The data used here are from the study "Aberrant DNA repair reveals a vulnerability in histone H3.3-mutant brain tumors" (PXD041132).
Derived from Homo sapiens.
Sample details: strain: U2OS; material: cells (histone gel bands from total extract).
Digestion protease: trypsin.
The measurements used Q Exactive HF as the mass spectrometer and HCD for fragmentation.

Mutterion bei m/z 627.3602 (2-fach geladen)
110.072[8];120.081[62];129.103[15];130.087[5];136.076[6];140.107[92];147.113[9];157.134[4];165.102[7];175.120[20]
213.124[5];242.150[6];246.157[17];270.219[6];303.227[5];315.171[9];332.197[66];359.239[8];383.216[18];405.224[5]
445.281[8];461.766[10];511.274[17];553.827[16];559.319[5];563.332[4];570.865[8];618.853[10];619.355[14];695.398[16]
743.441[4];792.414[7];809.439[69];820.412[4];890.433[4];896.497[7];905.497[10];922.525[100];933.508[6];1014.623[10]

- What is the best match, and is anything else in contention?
  FK(prop)INK(prop)QHAR (very likely, 90%)

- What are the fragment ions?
  922.525	y7
809.439	y6
332.197	b2
120.081	imm F
175.120	y1
383.216	y3
246.157	y2
511.274	y4
695.398	y5
553.827	y8++
619.355	p-NH3++ 13C
618.853	p-NH3++
461.766	y7++
905.497	y7-NH3
315.171	b2-NH3
110.072	imm H
445.281	b3
792.414	y6-NH3
559.319	b4
405.224	y6++
743.441	b5